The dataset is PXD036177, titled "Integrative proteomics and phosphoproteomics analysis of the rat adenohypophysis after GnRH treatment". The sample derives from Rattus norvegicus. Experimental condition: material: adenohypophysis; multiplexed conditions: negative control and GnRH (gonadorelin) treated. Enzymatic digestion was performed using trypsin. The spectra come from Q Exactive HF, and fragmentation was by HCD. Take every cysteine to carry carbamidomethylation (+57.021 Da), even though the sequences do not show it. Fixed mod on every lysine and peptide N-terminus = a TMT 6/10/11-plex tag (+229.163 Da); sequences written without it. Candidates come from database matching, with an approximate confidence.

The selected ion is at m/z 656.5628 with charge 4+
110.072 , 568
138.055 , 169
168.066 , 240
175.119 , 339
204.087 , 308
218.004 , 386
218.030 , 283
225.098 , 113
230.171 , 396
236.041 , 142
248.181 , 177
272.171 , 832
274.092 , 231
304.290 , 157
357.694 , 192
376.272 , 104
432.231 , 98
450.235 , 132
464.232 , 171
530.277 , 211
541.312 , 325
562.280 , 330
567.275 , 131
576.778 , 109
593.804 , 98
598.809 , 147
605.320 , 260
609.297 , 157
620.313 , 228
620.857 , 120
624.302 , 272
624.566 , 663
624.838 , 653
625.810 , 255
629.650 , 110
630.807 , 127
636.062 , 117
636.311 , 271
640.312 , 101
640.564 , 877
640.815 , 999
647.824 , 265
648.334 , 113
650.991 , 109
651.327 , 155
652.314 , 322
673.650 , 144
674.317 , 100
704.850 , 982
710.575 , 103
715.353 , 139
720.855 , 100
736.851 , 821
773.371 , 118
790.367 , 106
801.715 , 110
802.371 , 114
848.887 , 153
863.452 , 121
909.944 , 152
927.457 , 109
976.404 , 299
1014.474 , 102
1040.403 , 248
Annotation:
mz,ion
110.072,imm(H)
175.119,y1
230.171,tag ion
464.232,b6 2+
567.275,b8-H2O 2+
598.809,y8-CH4SO 2+
605.320,b3
609.297,y5-CH4SO
630.807,y8 2+
640.564,prec-CH4SO 4+
640.815,prec-CH4SO 4+ iso1
650.991,b13 3+
651.327,b13 3+ iso1
652.314,prec-NH3 4+
673.650,y15 3+
704.850,y10-CH4SO 2+
736.851,y10 2+
848.887,y12 2+
863.452,b6-CH4SO
909.944,b12-NH3 2+
927.457,b6
1014.474,b7
First choice: LM[+15.9949]DHGQSHPDDKDM[+15.9949]YSTR [very likely]
Modifications: oxidation on M2 and oxidation on M14
Molecular formula: C103[13C]8H173N29[15N]2O38S2
Precursor mass error: +0.5 ppm
Stretches of unproven order: L1-D3, H4-Q6, P9-D10, D11-D13, M14-T17